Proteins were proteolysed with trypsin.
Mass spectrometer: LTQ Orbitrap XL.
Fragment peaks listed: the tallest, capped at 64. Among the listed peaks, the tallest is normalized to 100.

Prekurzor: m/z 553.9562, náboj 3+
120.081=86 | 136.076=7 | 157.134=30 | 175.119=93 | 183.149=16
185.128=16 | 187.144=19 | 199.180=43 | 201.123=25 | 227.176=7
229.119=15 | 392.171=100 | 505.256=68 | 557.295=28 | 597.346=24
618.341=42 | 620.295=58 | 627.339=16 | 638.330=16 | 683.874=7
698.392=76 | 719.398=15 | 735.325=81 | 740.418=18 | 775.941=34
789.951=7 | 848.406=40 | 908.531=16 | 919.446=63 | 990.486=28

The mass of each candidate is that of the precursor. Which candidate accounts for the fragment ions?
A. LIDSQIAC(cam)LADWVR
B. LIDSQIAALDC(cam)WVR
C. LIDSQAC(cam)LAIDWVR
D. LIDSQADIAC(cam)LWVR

LIDSQIAALDC(cam)WVR, choice B. Matched fragment ions of the b and y series: 5 for A, 8 for B, 3 for C and 3 for D.

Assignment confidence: confident
Fragment matches: 157.13 is internal-IA-CO; 175.12 is y1; 185.13 is internal-IA; 199.18 is a2; 201.12 is internal-ID-CO; 227.18 is b2; 229.12 is internal-ID; 557.30 is b5; 620.30 is y4; 735.33 is y5; 848.41 is y6; 919.45 is y7; 990.49 is y8